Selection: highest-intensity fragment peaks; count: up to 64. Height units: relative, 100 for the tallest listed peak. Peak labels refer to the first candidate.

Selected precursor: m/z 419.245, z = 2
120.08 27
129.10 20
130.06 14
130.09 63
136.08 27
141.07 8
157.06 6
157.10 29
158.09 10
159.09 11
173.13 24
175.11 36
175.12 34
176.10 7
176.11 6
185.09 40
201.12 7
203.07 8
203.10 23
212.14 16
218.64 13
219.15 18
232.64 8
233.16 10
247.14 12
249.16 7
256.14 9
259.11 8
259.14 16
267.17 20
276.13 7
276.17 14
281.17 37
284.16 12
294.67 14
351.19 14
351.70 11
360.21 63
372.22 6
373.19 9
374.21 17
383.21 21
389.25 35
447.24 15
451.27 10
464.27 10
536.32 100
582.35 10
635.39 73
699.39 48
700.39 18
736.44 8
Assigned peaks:
y1+: 175.12
y2+: 276.17
y3+: 389.25
y4+: 536.32
y5+: 635.39
y6+: 736.44
b2+: 203.10
y1-NH3+: 158.09
y2-NH3+: 259.14
y3-NH3+: 372.22
y6-NH3++: 360.21
b2-H2O+: 185.09
b3-H2O+: 284.16
a2+: 175.11
internal-TV-CO: 173.13
internal-TV: 201.12
internal-VF-CO: 219.15
internal-VF: 247.14
F immonium: 120.08
a2+ 13C: 176.11
Top hit: TTVFITR
Reliability: high, 99%
Modified residues: none
Formula: C38H64N10O11
Backbone bonds with an ion: 6 of 6
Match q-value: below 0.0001
From protein: Meprin A subunit beta (Mep1b, Q61847)
Organism: Mus musculus
Neutral mass: 836.475 Da
Specificity: one end was not made by the enzyme
Residues whose order the peaks leave open: none

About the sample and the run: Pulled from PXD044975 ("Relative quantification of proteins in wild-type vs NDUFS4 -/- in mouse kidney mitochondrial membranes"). The sample was obtained from Mus musculus. The peptides result from digestion with trypsin. Peptides were fragmented with HCD and the spectra were recorded on Q Exactive HF.